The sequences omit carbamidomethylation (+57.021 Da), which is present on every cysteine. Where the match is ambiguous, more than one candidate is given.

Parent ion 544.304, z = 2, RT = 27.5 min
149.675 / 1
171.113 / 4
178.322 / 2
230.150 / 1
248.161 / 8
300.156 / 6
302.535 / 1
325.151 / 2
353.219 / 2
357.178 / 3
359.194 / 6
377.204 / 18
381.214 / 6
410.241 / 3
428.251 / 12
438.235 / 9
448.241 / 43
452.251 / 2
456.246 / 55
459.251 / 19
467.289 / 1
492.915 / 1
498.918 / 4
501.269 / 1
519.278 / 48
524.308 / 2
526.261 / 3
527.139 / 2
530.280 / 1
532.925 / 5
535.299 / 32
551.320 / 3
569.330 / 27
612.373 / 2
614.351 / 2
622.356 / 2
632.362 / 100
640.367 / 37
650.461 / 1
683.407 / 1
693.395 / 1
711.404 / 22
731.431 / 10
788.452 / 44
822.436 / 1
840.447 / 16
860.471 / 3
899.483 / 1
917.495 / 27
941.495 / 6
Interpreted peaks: 248.161 [y2], 377.204 [y3], 448.241 [y4], 519.278 [y5], 632.362 [y6], 731.431 [y7], 788.452 [y8], 917.495 [y9], 459.251 [y9++], 171.113 [b2], 300.156 [b3], 357.178 [b4], 456.246 [b5], 569.330 [b6], 640.367 [b7], 711.404 [b8], 840.447 [b9], 941.495 [b10], 230.150 [y2-H2O], 359.194 [y3-H2O], 501.269 [y5-H2O], 614.351 [y6-H2O], 899.483 [y9-H2O], 438.235 [b5-H2O], 551.320 [b6-H2O], 622.356 [b7-H2O], 693.395 [b8-H2O], 822.436 [b9-H2O], 428.251 [a5], 612.373 [a7], 683.407 [a8], 535.299 [precursor-H2O++]
Top candidate: GLEGVIAAETK (prob. 99%)
Modified residues: none | Chemical formula: C47H82N12O17 | Bond coverage: 9 of 10 | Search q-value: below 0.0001 | Neutral mass: 1086.593 Da | Order not shown by the fragments: G1-L2

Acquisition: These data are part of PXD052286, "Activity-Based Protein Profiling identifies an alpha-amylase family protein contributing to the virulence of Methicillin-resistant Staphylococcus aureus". Sample: Staphylococcus aureus. The sample: strain: USA300 JE2; material: cells; medium: tryptic soy agar with 100 mM MgCl2; time: 24 h growth; extract: streptavidin enrichment of probe-labelled proteins. Peptides were produced with trypsin as the protease. Note that the data were acquired on LTQ Orbitrap with CID fragmentation.